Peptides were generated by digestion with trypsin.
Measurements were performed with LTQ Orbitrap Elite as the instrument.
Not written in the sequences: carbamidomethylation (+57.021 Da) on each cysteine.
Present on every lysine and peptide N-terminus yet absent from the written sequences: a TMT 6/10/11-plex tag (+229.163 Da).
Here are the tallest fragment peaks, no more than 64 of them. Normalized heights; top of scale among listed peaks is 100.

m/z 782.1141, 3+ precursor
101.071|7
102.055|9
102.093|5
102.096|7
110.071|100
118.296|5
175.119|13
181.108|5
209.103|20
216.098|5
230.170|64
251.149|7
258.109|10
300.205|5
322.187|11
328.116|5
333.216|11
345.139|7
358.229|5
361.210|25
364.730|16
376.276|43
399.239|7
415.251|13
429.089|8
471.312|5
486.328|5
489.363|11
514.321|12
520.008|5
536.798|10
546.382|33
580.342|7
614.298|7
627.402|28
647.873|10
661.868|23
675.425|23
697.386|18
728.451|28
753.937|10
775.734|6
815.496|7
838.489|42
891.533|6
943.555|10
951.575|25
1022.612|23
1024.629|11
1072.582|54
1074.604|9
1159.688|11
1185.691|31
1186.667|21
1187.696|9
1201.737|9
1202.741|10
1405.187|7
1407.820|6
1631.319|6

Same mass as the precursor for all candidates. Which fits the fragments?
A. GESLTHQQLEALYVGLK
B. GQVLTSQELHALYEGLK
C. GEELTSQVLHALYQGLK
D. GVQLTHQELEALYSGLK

Candidate B. The b and y ions that match come to 3 for A, 19 for B, 4 for C and 6 for D.

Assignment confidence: confident
Labelled peaks: y1 +K at 376.276; y2 +L at 489.363; y3 +G at 546.382; y4 +E at 675.425; y5 +Y at 838.489; y6 +L at 951.575; y7 +A at 1022.612; y8 +H at 1159.688; y8^2+ at 580.342; b2 +GQ at 415.251; b3 +V at 514.321; b4 +L at 627.402; b5 +T at 728.451; b6 +S at 815.496; b7 +Q at 943.555; b8 +E at 1072.582; b10^2+ +LH at 661.868; b11^2+ +A at 697.386; b12^2+ +L at 753.937; a3 at 486.328; int(HA-CO) at 181.108; int(HA) at 209.103; int(SQ) at 216.098; int(LH) at 251.149; int(QE) at 258.109; int(LHA) at 322.187; int(SQE) at 345.139; imm(Q) at 101.071; imm(E) at 102.055; imm(H) at 110.071; cleaved tag at 230.170